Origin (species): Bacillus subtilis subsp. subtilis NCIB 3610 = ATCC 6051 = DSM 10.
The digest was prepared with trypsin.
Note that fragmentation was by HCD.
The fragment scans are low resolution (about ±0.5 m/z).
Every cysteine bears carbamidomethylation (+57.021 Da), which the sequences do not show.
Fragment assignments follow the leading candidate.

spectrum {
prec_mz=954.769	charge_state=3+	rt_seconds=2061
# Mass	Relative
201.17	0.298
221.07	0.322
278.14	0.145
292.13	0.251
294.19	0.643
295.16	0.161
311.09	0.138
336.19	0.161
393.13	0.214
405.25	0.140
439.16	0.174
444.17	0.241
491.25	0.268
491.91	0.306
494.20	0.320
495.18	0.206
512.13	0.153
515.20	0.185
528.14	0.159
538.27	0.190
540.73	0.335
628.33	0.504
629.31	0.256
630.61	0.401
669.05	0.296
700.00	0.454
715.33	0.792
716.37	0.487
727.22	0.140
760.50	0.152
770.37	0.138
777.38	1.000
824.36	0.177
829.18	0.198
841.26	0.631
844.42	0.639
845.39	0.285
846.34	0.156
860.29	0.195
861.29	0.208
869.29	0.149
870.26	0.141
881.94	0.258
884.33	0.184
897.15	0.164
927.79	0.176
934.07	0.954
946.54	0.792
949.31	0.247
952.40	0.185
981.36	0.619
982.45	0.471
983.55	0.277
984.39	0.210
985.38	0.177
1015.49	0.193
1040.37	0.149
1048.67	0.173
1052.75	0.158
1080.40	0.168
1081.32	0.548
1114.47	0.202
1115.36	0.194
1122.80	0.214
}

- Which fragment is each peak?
  y6	628.33
y7 +S	715.33
y8 +E	844.42
y9 +H	981.36
y9(2+)	491.25
y10(2+) +V	540.73
y23(3+)	824.36
b2 +GY	221.07
b3 +G	278.14
b4 +D	393.13
b13(2+)	669.05
a5	528.14
a8	869.29
a11	1114.47
y21(2+) or y10	1080.40
y6 M+1	629.31
y8 M+1	845.39
y9 M+1	982.45

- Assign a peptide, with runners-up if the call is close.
  GYGDYFGHSTGHGLGM(ox)EVHESPGLSVR
Posterior probability: 0.99
Lower-ranked matches: -

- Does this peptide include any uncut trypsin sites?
  No missed cleavages.

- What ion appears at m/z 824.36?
  At m/z 824.36 the ion is y23(3+), which denotes the last 23 residues (YFGHSTGHGLGMEVHESPGLSVR), charge 3+.

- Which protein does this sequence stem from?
  Uncharacterized peptidase YqhT (yqhT, P54518), residues 276 to 302.